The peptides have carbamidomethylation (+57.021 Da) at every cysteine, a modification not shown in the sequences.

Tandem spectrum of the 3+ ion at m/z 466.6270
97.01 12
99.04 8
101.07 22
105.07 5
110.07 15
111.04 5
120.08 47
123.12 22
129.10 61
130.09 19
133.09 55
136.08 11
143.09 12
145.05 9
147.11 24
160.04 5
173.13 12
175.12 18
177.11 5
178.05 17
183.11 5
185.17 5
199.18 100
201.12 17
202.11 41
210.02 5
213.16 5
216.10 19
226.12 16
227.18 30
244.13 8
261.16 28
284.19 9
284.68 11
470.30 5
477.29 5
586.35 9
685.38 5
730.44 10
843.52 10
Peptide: LLLSQLDKLINK (prob. 0.90)
Modifications: none | Molecular formula: C64H116N16O18 | Theoretical neutral mass: 1396.8654 Da | Precursor mass error: -4.4 ppm | Explained intensity: 46% | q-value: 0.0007 | Observed mass: 1396.859 Da | Residues whose order the peaks leave open: L3-Q5, D7-I10
Fragment assignments: imm. Q 101.07, y1-18 129.10, y1-17 130.09, y1 147.11, a2 199.18, b2 227.18, y2-17 244.13, y2 261.16, y4-17 470.30, y8-18^2+ 477.29, y10^2+ 586.35, y6 730.44, y7 843.52

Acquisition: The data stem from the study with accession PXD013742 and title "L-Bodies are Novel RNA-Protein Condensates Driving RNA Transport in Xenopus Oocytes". Source species: Xenopus laevis. Conditions of this sample: material: oocyte lysate, cross-linked, size-exclusion void-volume fractions; time: stage II oocyte. Peptides were generated by digestion with trypsin. The instrument in this experiment was Q Exactive.